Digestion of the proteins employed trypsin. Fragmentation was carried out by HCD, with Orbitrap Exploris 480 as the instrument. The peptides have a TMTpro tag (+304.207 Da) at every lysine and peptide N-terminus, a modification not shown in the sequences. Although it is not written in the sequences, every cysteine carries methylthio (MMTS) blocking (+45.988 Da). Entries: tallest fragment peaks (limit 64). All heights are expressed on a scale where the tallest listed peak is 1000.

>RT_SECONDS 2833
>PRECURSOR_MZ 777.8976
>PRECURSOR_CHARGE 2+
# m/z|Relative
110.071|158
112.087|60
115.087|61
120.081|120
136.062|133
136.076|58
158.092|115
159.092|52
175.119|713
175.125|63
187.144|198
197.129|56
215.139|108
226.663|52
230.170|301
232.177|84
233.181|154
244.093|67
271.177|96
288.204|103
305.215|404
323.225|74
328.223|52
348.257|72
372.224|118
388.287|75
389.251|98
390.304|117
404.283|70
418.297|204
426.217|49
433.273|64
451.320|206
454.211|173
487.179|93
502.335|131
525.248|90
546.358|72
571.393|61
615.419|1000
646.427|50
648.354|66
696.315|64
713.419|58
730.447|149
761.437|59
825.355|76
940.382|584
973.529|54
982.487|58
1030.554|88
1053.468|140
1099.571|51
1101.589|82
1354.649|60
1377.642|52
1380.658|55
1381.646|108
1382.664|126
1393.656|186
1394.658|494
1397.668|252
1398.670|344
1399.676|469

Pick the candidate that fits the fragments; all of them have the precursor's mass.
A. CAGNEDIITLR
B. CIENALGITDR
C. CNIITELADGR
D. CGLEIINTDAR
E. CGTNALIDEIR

A, CAGNEDIITLR. b and y ions that find a matching peak: 15 for A, 4 for B, 4 for C, 4 for D and 5 for E.

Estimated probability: 99%
Peak identities: 175.119 -> y1, 288.204 -> y2, 389.251 -> y3, 502.335 -> y4, 615.419 -> y5, 730.447 -> y6, 973.529 -> y8, 1030.554 -> y9, 1101.589 -> y10, 454.211 -> b1, 525.248 -> b2, 696.315 -> b4, 825.355 -> b5, 940.382 -> b6, 1053.468 -> b7, 158.092 -> y1-NH3, 271.177 -> y2-NH3, 372.224 -> y3-NH3, 713.419 -> y6-NH3, 426.217 -> a1, 187.144 -> internal IT-CO, 197.129 -> internal IT-H2O, 215.139 -> internal IT, 244.093 -> internal NE, 328.223 -> internal IIT, 112.087 -> R-NH3 immonium, 305.215 -> intact tag